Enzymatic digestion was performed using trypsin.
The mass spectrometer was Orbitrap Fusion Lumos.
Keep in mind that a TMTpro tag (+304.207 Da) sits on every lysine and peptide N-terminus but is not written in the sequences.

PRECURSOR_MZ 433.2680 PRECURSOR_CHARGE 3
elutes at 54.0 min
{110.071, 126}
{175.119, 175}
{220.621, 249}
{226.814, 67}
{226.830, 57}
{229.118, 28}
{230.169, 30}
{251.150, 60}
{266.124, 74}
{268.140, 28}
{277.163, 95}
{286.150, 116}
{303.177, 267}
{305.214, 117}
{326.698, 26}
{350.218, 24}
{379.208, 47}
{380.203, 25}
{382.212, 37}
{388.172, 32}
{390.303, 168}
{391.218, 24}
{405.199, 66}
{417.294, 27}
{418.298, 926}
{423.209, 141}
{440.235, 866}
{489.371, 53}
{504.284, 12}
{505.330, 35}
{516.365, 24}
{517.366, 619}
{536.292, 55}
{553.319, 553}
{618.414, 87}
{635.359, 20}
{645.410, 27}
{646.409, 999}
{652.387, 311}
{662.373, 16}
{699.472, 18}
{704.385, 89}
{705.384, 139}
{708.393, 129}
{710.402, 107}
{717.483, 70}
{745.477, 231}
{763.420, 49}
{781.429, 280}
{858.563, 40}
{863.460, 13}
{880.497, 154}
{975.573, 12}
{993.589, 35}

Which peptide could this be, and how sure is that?
LVEVIHQR (firm)

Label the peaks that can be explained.
Imm-H at 110.071; y1 at 175.119; y3^2+ at 220.621; int VE at 229.118; int IH at 251.150; int HQ at 266.124; y4^2+ at 277.163; y2-NH3 at 286.150; y2 at 303.177; intact tag at 305.214; y5^2+ at 326.698; int VIH at 350.218; int IHQ at 379.208; y6-H2O^2+ at 382.212; a1 at 390.303; y6^2+ at 391.218; b1 at 418.298; y3-NH3 at 423.209; y3 at 440.235; a2 at 489.371; b2 at 517.366; y4-NH3 at 536.292; y4 at 553.319; a3 at 618.414; y5-NH3 at 635.359; b3 at 646.409; y5 at 652.387; a4 at 717.483; b4 at 745.477; y6-H2O at 763.420; y6 at 781.429; b5 at 858.563; y7 at 880.497

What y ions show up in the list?
y1, y2, y3, y4, y5, y6 and y7.

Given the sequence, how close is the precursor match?
Theory gives m/z 433.2686; the error is then -1.3 ppm.